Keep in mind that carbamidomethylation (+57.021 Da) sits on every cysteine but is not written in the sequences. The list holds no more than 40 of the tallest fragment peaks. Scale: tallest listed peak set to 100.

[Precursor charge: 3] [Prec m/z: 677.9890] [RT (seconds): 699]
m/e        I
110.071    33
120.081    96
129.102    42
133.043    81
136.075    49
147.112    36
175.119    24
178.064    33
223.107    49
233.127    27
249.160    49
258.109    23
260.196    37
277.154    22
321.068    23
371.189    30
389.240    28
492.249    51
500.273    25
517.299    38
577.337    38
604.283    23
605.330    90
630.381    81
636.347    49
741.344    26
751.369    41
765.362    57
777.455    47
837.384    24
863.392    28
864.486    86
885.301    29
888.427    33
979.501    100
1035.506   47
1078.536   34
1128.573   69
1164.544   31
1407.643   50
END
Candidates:
* KSEFLCCQDSFLQEIK (firm, 99%)
Mods: only the fixed ones | Chemical formula: C88H138N22O29S2 | Calculated monoisotopic mass: 2030.9441 Da | Precursor error: +0.5 ppm | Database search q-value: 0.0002
Assignments:
y1 147.112
y2 260.196
y3 389.240
y4 517.299
y5 630.381
y6 777.455
y7 864.486
y8 979.501
b4 492.249
b5 605.330
b6 765.362
y1-H2O 129.102
y4-NH3 500.273
a5 577.337
internal QE 258.109
internal CC 321.068
immonium F 120.081
immonium C(cam) 133.043

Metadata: Cleaved with trypsin. Data acquired on Orbitrap Fusion Lumos.